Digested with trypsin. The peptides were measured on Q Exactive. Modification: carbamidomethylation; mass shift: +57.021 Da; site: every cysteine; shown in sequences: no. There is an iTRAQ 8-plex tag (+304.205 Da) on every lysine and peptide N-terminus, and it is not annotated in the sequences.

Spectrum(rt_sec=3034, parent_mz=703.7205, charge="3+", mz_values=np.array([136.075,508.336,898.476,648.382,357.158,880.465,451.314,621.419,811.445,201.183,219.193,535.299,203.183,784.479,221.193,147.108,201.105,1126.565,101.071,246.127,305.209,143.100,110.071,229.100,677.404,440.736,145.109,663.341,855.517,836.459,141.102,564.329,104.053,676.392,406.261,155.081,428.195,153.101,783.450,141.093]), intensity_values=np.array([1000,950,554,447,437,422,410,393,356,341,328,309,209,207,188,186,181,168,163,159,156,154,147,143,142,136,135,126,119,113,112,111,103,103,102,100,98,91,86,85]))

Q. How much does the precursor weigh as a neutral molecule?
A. It is 2108.140 Da, since (m/z − 1.00728) × 3 gives that value.

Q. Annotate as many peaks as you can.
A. Q immonium at 101.071, M immonium at 104.053, Y immonium at 136.075, int. PM-CO at 201.105, int. PM at 229.100, tag ion at 305.209, int. PMQ at 357.158, b1 at 406.261, int. PMQA at 428.195, y1 at 451.314, y2 at 508.336, b2 at 535.299, y3 at 621.419, b3 at 648.382, a4 at 783.450, y4 at 784.479, b4 at 811.445, y5 at 855.517, b5-H2O at 880.465, b5 at 898.476, b7 at 1126.565

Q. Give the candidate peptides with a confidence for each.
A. TELYSPMQAYLGK [firm, 99%]

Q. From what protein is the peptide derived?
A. Aminopeptidase (G8FZR0), residues 698 to 710.

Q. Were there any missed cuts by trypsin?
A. Count: 0.